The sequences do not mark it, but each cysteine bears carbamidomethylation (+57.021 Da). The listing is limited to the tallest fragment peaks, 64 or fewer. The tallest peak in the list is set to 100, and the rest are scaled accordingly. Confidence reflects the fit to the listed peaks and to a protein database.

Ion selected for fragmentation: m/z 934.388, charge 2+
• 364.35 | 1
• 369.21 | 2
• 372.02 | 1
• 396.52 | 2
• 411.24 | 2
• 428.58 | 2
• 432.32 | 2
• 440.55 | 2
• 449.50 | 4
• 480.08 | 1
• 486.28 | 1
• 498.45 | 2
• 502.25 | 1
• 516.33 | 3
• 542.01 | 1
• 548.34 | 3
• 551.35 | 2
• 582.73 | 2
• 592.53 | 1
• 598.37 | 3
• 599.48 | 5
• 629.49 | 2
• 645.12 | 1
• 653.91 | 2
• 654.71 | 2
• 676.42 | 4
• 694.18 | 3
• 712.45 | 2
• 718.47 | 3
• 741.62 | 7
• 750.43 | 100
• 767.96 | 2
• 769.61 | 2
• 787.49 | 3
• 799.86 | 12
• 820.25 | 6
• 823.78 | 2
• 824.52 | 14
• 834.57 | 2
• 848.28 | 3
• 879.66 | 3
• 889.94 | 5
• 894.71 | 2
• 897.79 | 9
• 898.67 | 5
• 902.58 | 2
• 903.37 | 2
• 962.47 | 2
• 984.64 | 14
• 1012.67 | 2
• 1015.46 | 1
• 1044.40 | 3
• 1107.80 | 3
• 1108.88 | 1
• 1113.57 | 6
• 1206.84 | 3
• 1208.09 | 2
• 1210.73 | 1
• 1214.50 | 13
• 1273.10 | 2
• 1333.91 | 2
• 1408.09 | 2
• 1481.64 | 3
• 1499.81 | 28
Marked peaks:
824.52 y7
984.64 y8
1113.57 y9
1214.50 y10
1499.81 y13
750.43 y13++
799.86 y14++
369.21 b3
654.71 b6
1481.64 y13-H2O
449.50 b4-NH3
Call: (+42.01)-LNVPGMTECPSCGEM(+15.99)K
Probability correct: 35%
Observed mass: 1866.761 Da

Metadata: Species of origin: Bacillus subtilis subsp. subtilis str. 168. The study looks for new ribosome rescue factors in Bacillus subtilis and identifies YlmH as a ribosome-associated quality control factor. Proteomics of anti-FLAG pull-downs (YlmH-FLAG, other tagged proteins and an untagged control) confirmed that YlmH co-purifies with 50S ribosomal subunit proteins. Sample details: strain: 168; material: cells; medium: LB; extract: anti-FLAG affinity pull-down, in-gel tryptic digest. The proteins were cleaved with trypsin. For these measurements the instrument was Q Exactive Plus. MS2 resolution: low (0.5 m/z tolerance).